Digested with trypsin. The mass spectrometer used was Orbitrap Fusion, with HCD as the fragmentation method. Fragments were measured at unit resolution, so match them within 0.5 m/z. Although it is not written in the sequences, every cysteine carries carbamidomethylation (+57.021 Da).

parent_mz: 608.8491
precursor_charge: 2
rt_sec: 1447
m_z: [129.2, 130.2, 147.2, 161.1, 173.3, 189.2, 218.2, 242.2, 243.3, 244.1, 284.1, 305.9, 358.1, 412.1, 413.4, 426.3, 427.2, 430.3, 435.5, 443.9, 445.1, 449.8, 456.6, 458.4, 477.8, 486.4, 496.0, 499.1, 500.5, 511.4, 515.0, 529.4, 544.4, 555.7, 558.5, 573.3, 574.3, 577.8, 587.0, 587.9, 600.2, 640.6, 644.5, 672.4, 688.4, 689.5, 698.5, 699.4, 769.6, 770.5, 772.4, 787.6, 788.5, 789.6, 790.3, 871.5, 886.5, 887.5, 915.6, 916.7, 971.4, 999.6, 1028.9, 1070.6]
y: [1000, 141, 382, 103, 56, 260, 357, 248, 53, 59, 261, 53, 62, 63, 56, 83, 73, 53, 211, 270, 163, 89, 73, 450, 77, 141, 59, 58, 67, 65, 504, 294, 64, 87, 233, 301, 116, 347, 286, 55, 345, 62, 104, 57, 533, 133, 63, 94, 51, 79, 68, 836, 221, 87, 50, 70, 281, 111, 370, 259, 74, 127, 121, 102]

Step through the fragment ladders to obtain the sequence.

Charge 2+ and m/z 608.8491 put the neutral mass of the precursor at 1215.684 Da.

The y series is read from the C-terminus and starts from water plus a proton (19.018):
y1 147.2: +128.2 = K/Q
y2 218.2: +71.0 = A
y? 573.3: +355.1 = a gap that this step does not resolve
y? 688.4: +115.1 = D
y? 787.6: +99.2 = V
y? 915.6: +128.0 = K/Q
Intact peptide (MH+) less the final y ion: 301.1 = perhaps D + W (order unknown)

Reading the b ions from the N-terminus, with a proton (1.007) as the start:
b2 189.2: +188.2 = perhaps G + M, or S + T (order unknown)
b4 430.3: +241.1 = perhaps K/Q + L/I (order unknown)
b5 529.4: +99.1 = V
b6 644.5: +115.1 = D
b7 772.4: +127.9 = K/Q
b8 886.5: +114.1 = N
b9 999.6: +113.1 = L/I
b10 1070.6: +71.0 = A
The last b ion falls 128.1 short of MH+ minus water, which corresponds to K/Q

Across the two ladders, b 189.2 to the complement of y 915.6: 112.9 = L/I

Result: [gap 188.2]L(K/Q)VD(K/Q)NLA(K/Q), incomplete where a mass is shown. L is written for L/I.

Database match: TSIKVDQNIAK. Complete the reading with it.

TS accounts for the 188.2 gap (calc. 188.080).
Its calculated mass is 1215.682 Da, and the precursor gives 1215.684.

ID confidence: firm
Annotation:
y(1)-H2O 129.2
y(7) 787.6
y(6) 688.4
y(9) 2+ 515.0
y(8) 2+ 458.4
y(1) 147.2
y(8) 915.6
y(2) 218.2
precursor-H2O 2+ 600.2
y(5) 573.3
b(5) 529.4
b(8) 886.5
b(8) 2+ 443.9
b(3)-H2O 284.1
b(2) 189.2
y(8) isotope 916.7
y(10) 2+ 558.5
y(7) isotope 788.5
y(6) isotope 689.5
b(9) 999.6
y(5) isotope 574.3
b(8) isotope 887.5
b(6) 644.5
a(2) 161.1
b(10) 1070.6
y(7)-NH3 770.5
b(7) 772.4
b(5)-H2O 511.4
b(4)-NH3 413.4
b(4) 430.3